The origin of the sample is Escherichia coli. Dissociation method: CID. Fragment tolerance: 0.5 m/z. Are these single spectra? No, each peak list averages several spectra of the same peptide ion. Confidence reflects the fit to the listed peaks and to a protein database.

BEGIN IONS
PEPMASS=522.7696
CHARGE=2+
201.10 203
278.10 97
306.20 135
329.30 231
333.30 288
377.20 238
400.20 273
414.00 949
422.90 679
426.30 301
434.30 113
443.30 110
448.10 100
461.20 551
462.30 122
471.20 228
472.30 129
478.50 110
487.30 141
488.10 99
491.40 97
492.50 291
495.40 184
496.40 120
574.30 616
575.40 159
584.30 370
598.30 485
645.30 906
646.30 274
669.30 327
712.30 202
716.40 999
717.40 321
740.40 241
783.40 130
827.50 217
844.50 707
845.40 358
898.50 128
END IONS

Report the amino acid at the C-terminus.
Lysine [K].

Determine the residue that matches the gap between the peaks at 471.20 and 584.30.
The peaks are 113.10 apart, matching leucine or isoleucine (L/I) with residue mass 113.08.

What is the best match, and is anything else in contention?
AEQAALQADK - very strong

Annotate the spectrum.
  201.10 b2
  333.30 y3
  400.20 b4
  422.90 y8++
  443.30 y4-H2O or a5
  461.20 y4
  462.30 y4 isotope
  471.20 b5
  487.30 y9++
  574.30 y5
  575.40 y5 isotope
  584.30 b6
  645.30 y6
  646.30 y6 isotope
  712.30 b7
  716.40 y7
  717.40 y7 isotope
  783.40 b8
  844.50 y8
  845.40 y8 isotope
  898.50 b9

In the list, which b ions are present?
b2, b4, b5, b6, b7, b8 and b9.

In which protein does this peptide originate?
Metalloprotease PmbA (pmbA, P0AFK0), residues 144 to 153.

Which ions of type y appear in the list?
y3, y4, y5, y6, y7, y8 and y9.

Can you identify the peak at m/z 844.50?
That's y8 at m/z 844.50, in other words the last 8 residues (QAALQADK), charge 1+.